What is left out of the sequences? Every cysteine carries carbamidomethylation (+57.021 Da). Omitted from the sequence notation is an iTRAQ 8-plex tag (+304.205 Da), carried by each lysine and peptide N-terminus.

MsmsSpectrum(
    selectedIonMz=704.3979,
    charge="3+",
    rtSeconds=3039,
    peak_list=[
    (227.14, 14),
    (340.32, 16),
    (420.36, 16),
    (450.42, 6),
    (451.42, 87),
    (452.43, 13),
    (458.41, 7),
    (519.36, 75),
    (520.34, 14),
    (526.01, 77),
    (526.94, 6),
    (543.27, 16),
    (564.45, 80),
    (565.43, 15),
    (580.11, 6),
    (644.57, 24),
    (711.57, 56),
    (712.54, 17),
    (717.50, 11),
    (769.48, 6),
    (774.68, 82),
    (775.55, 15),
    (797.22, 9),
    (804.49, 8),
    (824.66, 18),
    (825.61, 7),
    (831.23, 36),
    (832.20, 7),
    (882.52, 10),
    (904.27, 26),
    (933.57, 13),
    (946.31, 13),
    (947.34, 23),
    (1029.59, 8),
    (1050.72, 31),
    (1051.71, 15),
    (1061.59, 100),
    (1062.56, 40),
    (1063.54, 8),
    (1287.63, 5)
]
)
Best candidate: DVPTSEQPELFLK 0.99
PTMs: only the fixed ones
Monoisotopic mass: 2110.1771 Da
Precursor error: -2.5 ppm
Intensity explained: 83%
Backbone bonds with an ion: 11 of 12
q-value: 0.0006
Residues the ladder does not order: P3-T4
Fragment ions: 451.42 y1, 564.45 y2, 711.57 y3, 824.66 y4, 1050.72 y6, 526.01 y6²⁺, 797.22 y11²⁺, 420.36 b1, 519.36 b2, 717.50 b4, 804.49 b5, 933.57 b6, 1061.59 b7, 580.11 b8²⁺, 1287.63 b9, 644.57 b9²⁺, 774.68 b11²⁺, 831.23 b12²⁺, 458.41 b6-H2O²⁺, 452.43 y1 isotope, 520.34 b2 isotope, 565.43 y2 isotope, 712.54 y3 isotope, 825.61 y4 isotope, 1051.71 y6 isotope, 1062.56 b7 isotope

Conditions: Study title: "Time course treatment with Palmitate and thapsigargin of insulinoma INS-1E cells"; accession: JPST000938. The sample was sourced from Rattus rattus. Conditions of this sample: material: INS-1E insulinoma cells; strain: INS-1E. The proteins had been digested by trypsin. Acquired on LTQ Orbitrap Velos with CID. Low-resolution MS/MS; allow 0.5 m/z on fragment masses.